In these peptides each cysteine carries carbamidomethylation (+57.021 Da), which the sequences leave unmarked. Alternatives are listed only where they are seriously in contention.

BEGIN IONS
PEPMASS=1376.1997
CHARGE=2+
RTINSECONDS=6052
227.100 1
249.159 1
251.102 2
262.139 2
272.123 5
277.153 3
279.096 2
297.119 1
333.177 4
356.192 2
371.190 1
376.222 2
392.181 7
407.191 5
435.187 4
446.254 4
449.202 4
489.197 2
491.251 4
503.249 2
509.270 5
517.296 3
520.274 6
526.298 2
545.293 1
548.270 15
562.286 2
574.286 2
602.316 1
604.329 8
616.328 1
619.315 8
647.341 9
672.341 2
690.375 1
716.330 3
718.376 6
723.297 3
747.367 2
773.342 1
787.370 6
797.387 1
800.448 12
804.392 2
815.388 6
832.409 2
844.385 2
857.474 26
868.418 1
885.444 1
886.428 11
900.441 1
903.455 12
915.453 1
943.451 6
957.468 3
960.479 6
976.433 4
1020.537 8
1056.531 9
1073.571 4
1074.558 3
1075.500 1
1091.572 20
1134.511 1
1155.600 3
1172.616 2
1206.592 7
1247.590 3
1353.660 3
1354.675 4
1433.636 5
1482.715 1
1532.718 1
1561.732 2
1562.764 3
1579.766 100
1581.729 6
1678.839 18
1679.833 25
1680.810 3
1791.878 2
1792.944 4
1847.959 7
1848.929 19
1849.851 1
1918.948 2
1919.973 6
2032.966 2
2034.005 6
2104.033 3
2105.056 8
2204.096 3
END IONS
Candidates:
1) GVDYLVANAGIVPEFDAYGPVSALADK | confident
Calculated monoisotopic mass: 2750.3803 Da
Precursor error: +1.6 ppm
Species: Sordaria macrospora
Neutral mass: 2750.385 Da
Order not shown by the fragments: G1-D3, P20-V21, D26-K27
Fragment ions: 227.100 [PE internal]; 249.159 [YL-CO internal]; 251.102 [DY-CO internal]; 262.139 [y2]; 272.123 [b3]; 277.153 [YL internal]; 279.096 [DY internal]; 333.177 [y3]; 356.192 [VANA internal]; 371.190 [ALAD internal]; 376.222 [YLV internal]; 392.181 [DYL internal]; 407.191 [a4]; 435.187 [b4]; 446.254 [y4]; 489.197 [PEFD internal]; 491.251 [VDYL internal]; 517.296 [y5]; 520.274 [a5]; 548.270 [b5]; 604.329 [y6]; 647.341 [b6]; 718.376 [b7]; 723.297 [PEFDAY internal]; 800.448 [y8]; 815.388 [b8-NH3]; 832.409 [b8]; 857.474 [y9]; 885.444 [b9-H2O]; 886.428 [b9-NH3]; 903.455 [b9]; 943.451 [b10-NH3]; 960.479 [b10]; 1020.537 [y10]; 1056.531 [b11-NH3]; 1073.571 [b11]; 1074.558 [y11-NH3]; 1091.572 [y11]; 1155.600 [b12-NH3]; 1172.616 [b12]; 1206.592 [y12]; 1353.660 [y13]; 1354.675 [y13 M+1]; 1482.715 [y14]; 1561.732 [y15-H2O]; 1562.764 [y15-NH3]; 1579.766 [y15]; 1678.839 [y16]; 1679.833 [y16 M+1]; 1848.929 [y18]; 1919.973 [y19]; 2034.005 [y20]; 2105.056 [y21]; 2204.096 [y22]

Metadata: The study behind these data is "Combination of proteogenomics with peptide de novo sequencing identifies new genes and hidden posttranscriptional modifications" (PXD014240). Sample source (organism): Sordaria macrospora. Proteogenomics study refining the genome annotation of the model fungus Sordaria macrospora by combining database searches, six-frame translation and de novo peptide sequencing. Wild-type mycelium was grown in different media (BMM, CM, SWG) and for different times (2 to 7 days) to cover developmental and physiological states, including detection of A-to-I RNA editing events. Peptides were generated by digestion with trypsin.